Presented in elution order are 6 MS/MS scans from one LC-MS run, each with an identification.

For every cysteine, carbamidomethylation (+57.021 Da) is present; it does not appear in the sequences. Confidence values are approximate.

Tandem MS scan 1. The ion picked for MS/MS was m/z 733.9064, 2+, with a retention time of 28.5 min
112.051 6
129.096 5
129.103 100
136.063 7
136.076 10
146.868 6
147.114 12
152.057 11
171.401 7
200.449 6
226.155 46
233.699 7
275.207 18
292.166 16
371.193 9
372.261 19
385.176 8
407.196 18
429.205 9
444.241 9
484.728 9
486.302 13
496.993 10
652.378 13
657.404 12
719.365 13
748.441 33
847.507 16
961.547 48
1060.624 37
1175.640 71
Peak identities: 147.114 -> y1 +K, 275.207 -> y2 +K, 372.261 -> y3 +P, 486.302 -> y4 +N, 748.441 -> y6 +YV, 847.507 -> y7 +V, 961.547 -> y8 +N, 1060.624 -> y9 +V, 1175.640 -> y10 +D, 652.378 -> y11(2+) +K, 292.166 -> b2 +YK, 407.196 -> b3 +D, 719.365 -> b6 +VNV, 129.103 -> y1-18, 226.155 -> int PK, 136.076 -> immonium Y
Peptide matches:
* YKDVNVYVNPKK 99%
Modified residues: none
Molecular formula: C68H107N17O19
Calculated monoisotopic mass: 1465.7929 Da
Source protein: Protein inturned (INTU, Q9ULD6)
Observed mass: 1465.798 Da

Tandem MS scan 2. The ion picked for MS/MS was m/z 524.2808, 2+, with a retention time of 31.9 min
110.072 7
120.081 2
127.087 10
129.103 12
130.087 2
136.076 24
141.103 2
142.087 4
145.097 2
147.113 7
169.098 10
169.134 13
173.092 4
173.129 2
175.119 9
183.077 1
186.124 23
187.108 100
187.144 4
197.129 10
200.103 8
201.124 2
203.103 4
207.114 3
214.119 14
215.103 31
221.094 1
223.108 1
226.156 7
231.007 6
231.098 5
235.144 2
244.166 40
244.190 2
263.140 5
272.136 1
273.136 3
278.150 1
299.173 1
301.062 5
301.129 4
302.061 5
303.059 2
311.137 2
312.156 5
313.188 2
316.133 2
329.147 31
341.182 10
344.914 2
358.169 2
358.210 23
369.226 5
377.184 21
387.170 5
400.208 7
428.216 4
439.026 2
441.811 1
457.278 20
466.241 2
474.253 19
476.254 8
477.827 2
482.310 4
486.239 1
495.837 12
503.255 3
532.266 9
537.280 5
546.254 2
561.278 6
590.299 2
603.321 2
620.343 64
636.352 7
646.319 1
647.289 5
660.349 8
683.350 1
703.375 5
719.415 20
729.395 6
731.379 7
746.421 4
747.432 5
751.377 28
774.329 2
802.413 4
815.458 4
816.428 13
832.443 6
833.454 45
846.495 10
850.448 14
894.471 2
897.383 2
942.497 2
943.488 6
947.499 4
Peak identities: 147.113 -> y1 +K, 244.166 -> y2 +P, 358.210 -> y3 +N, 457.278 -> y4 +V, 620.343 -> y5 +Y, 719.415 -> y6 +V, 833.454 -> y7 +N, 215.103 -> b2 +DV, 329.147 -> b3 +N, 428.216 -> b4 +V, 129.103 -> y1-18, 130.087 -> y1-17, 226.156 -> y2-18, 341.182 -> y3-17, 603.321 -> y5-17, 816.428 -> y7-17, 311.137 -> b3-18, 187.108 -> a2, 186.124 -> int VN-28, 214.119 -> int VN, 235.144 -> int VY-28, 263.140 -> int VY, 313.188 -> int VNV, 377.184 -> int NVY, 476.254 -> int VNVY, 136.076 -> immonium Y
Peptide matches:
* DVNVYVNPK 99%
Modified residues: none
Molecular formula: C47H74N12O15
Calculated monoisotopic mass: 1046.5397 Da
Source protein: Protein inturned (INTU, Q9ULD6)
Observed mass: 1046.547 Da

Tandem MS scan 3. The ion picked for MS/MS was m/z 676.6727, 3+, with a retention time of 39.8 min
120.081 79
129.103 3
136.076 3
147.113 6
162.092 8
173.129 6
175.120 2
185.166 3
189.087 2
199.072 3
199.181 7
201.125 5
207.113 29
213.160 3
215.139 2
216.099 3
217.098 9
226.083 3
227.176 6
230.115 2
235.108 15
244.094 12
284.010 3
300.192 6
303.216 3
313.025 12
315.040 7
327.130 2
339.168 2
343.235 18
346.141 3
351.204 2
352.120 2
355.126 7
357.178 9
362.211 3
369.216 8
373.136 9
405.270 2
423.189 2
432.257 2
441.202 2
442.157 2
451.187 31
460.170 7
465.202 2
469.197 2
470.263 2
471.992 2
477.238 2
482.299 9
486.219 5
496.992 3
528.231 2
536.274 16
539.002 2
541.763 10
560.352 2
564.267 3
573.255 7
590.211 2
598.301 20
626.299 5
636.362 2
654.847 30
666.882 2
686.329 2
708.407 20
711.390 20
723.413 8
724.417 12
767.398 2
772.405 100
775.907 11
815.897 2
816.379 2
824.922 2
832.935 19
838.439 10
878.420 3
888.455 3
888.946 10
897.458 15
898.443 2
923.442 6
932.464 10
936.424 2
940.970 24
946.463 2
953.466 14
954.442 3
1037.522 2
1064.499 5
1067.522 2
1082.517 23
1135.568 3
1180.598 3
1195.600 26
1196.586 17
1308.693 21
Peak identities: 147.113 -> y1 +K, 303.216 -> y2 +R, 432.257 -> y3 +E, 560.352 -> y4 +K, 723.413 -> y5 +Y, 362.211 -> y5(2+), 838.439 -> y6 +D, 953.466 -> y7 +D, 477.238 -> y7(2+), 1082.517 -> y8 +E, 541.763 -> y8(2+), 1195.600 -> y9 +I, 598.301 -> y9(2+), 1308.693 -> y10 +I, 654.847 -> y10(2+), 711.390 -> y11(2+) +I, 775.907 -> y12(2+) +E, 832.935 -> y13(2+) +N, 897.458 -> y14(2+) +E, 940.970 -> y15(2+) +S, 235.108 -> b2 +FS, 129.103 -> y1-18, 936.424 -> y7-17, 1064.499 -> y8-18, 767.398 -> y12-17(2+), 888.455 -> y14-18(2+), 888.946 -> y14-17(2+), 932.464 -> y15-17(2+), 217.098 -> b2-18, 346.141 -> b3-18, 590.211 -> b5-17, 816.379 -> b7-17, 207.113 -> a2, 199.181 -> int II-28, 216.099 -> int EN-28, 226.083 -> int EN-18, 227.176 -> int II, 244.094 -> int EN, 339.168 -> int NEI-18, 355.126 -> int ENE-18, 357.178 -> int NEI, 373.136 -> int ENE, 460.170 -> int SENE, 470.263 -> int NEII, 486.219 -> int ENEI, 120.081 -> immonium F, 136.076 -> immonium Y
Peptide matches:
* FSENEIIIEDDYKERK 99%
Modified residues: none
Molecular formula: C89H138N22O32
Calculated monoisotopic mass: 2026.9848 Da
Source protein: Protein inturned (INTU, Q9ULD6)
Observed mass: 2026.996 Da

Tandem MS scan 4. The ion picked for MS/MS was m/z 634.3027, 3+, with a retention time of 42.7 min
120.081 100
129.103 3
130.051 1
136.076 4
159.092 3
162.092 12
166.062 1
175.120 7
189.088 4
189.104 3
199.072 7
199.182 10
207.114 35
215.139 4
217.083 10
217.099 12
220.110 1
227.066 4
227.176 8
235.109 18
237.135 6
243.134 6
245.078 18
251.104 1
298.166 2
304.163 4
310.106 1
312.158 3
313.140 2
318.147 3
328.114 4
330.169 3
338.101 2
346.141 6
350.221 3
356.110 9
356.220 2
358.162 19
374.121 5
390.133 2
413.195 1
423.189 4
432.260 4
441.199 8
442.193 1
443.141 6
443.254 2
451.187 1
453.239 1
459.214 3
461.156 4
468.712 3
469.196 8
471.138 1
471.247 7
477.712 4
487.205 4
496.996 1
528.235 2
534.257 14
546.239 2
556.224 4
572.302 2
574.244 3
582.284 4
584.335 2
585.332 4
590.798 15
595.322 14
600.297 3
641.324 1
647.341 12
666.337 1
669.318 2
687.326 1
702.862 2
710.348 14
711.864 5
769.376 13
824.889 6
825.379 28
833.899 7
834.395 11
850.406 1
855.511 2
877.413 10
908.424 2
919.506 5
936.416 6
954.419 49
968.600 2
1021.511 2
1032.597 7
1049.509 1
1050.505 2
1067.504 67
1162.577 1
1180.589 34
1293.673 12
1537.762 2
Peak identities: 175.120 -> y1 +R, 304.163 -> y2 +E, 432.260 -> y3 +K, 595.322 -> y4 +Y, 298.166 -> y4(2+), 710.348 -> y5 +D, 825.379 -> y6 +D, 413.195 -> y6(2+), 954.419 -> y7 +E, 477.712 -> y7(2+), 1067.504 -> y8 +I, 534.257 -> y8(2+), 1180.589 -> y9 +I, 590.798 -> y9(2+), 1293.673 -> y10 +I, 647.341 -> y10(2+), 711.864 -> y11(2+) +E, 769.376 -> y12(2+) +N[Deamidated], 833.899 -> y13(2+) +E, 877.413 -> y14(2+) +S, 235.109 -> b2 +FS, 834.395 -> b7, 936.416 -> y7-18, 468.712 -> y7-18(2+), 469.196 -> y7-17(2+), 1162.577 -> y9-18, 582.284 -> y9-17(2+), 702.862 -> y11-18(2+), 824.889 -> y13-18(2+), 217.099 -> b2-18, 346.141 -> b3-18, 207.114 -> a2, 189.088 -> int SE-28, 199.072 -> int SE-18, 199.182 -> int II-28, 215.139 -> int EI-28, 217.083 -> int SE, 227.066 -> int EN[Deamidated]-18, 227.176 -> int II, 243.134 -> int EI, 245.078 -> int EN[Deamidated], 356.110 -> int EN[Deamidated]E-18, 356.220 -> int EII, 358.162 -> int N[Deamidated]EI, 374.121 -> int EN[Deamidated]E, 461.156 -> int SEN[Deamidated]E, 471.247 -> int N[Deamidated]EII, 487.205 -> int EN[Deamidated]EI, 120.081 -> immonium F, 136.076 -> immonium Y
Peptide matches:
* FSEN[Deamidated]EIIIEDDYKER 99%
Modified residues: deamidation on N4
Molecular formula: C83H125N19O32
Calculated monoisotopic mass: 1899.8738 Da
Source protein: Protein inturned (INTU, Q9ULD6)
Observed mass: 1899.886 Da

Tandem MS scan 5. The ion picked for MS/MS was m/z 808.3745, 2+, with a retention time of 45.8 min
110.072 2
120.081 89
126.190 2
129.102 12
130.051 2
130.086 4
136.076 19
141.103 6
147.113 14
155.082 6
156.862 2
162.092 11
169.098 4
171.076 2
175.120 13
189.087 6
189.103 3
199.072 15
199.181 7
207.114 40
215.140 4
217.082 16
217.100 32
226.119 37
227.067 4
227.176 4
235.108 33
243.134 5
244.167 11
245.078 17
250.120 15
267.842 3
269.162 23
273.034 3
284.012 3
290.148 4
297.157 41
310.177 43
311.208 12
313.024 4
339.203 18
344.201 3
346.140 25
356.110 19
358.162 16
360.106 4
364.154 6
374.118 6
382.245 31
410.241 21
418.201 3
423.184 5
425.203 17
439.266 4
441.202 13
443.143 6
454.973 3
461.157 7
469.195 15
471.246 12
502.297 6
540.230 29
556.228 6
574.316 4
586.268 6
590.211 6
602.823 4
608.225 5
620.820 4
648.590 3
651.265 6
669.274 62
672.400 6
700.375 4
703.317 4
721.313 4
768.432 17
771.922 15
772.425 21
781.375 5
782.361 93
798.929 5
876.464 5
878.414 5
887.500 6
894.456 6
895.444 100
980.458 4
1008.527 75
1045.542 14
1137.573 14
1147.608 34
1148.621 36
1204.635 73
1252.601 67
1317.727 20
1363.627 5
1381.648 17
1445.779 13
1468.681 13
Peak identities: 147.113 -> y1 +K, 310.177 -> y2 +Y, 425.203 -> y3 +D, 540.230 -> y4 +D, 669.274 -> y5 +E, 782.361 -> y6 +I, 895.444 -> y7 +I, 1008.527 -> y8 +I, 1137.573 -> y9 +E, 1252.601 -> y10 +N[Deamidated], 1381.648 -> y11 +E, 1468.681 -> y12 +S, 235.108 -> b2 +FS, 364.154 -> b3 +E, 608.225 -> b5 +N[Deamidated]E, 721.313 -> b6 +I, 129.102 -> y1-18, 130.086 -> y1-17, 651.265 -> y5-18, 878.414 -> y7-17, 1363.627 -> y11-18, 217.100 -> b2-18, 346.140 -> b3-18, 590.211 -> b5-18, 207.114 -> a2, 189.087 -> int SE-28, 199.072 -> int SE-18, 199.181 -> int II-28, 215.140 -> int EI-28, 217.082 -> int SE, 227.067 -> int EN[Deamidated]-18, 227.176 -> int II, 243.134 -> int EI, 245.078 -> int EN[Deamidated], 358.162 -> int N[Deamidated]EI, 360.106 -> int EDD, 461.157 -> int SEN[Deamidated]E, 471.246 -> int N[Deamidated]EII, 120.081 -> immonium F, 136.076 -> immonium Y
Peptide matches:
* FSEN[Deamidated]EIIIEDDYK 99%
Modified residues: deamidation on N4
Molecular formula: C72H106N14O28
Calculated monoisotopic mass: 1614.7301 Da
Source protein: Protein inturned (INTU, Q9ULD6)
Observed mass: 1614.734 Da

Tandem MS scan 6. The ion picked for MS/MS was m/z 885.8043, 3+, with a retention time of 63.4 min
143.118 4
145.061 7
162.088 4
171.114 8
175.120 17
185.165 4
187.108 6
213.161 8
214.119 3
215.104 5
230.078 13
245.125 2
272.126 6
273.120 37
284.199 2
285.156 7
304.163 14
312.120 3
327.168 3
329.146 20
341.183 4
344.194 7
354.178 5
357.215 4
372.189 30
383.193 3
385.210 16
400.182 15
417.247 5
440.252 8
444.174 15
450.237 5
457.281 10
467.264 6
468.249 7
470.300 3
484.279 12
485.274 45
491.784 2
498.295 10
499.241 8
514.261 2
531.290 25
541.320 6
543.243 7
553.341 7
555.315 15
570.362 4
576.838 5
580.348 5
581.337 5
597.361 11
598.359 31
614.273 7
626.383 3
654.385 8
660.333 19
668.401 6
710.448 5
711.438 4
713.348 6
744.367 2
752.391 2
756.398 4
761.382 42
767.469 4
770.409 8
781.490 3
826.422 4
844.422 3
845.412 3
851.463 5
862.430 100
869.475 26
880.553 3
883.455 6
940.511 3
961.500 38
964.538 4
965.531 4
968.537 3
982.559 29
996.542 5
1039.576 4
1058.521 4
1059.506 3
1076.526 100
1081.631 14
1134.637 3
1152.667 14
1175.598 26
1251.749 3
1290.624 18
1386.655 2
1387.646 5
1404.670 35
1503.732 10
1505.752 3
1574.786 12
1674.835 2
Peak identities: 175.120 -> y1 +R, 304.163 -> y2 +E, 417.247 -> y3 +I, 531.290 -> y4 +N, 660.333 -> y5 +E, 761.382 -> y6 +T, 862.430 -> y7 +T, 961.500 -> y8 +V, 1076.526 -> y9 +D, 1175.598 -> y10 +V, 1290.624 -> y11 +D, 1404.670 -> y12 +N, 1503.732 -> y13 +V, 1574.786 -> y14 +A, 145.061 -> b2 +SG, 273.120 -> b3 +Q, 372.189 -> b4 +V, 485.274 -> b5 +L, 598.359 -> b6 +I, 770.409 -> b8 +GD, 869.475 -> b9 +V, 982.559 -> b10 +L, 1081.631 -> b11 +V, 1152.667 -> b12 +A, 514.261 -> y4-17, 844.422 -> y7-18, 1058.521 -> y9-18, 1059.506 -> y9-17, 1386.655 -> y12-18, 1387.646 -> y12-17, 354.178 -> b4-18, 467.264 -> b5-18, 468.249 -> b5-17, 580.348 -> b6-18, 581.337 -> b6-17, 752.391 -> b8-18, 851.463 -> b9-18, 965.531 -> b10-17, 245.125 -> a3, 344.194 -> a4, 457.281 -> a5, 570.362 -> a6, 143.118 -> int IG-28, 171.114 -> int IG, 185.165 -> int VL-28, 187.108 -> int DV-28, 213.161 -> int VL, 214.119 -> int VN, 215.104 -> int DV, 230.078 -> int ND, 272.126 -> int GDV, 284.199 -> int LIG, 285.156 -> int GQV, 329.146 -> int VND, 385.210 -> int IGDV, 400.182 -> int AVND, 444.174 -> int NDVD
Peptide matches:
* SGQVLIGDVLVAVNDVDVTTENIER 99%
Modified residues: none
Molecular formula: C113H191N31O42
Calculated monoisotopic mass: 2654.3763 Da
Source protein: Protein inturned (INTU, Q9ULD6)
Observed mass: 2654.391 Da

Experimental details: The sample was taken from Homo sapiens. Proteins were subjected to digestion with trypsin. Fragmentation was done with HCD.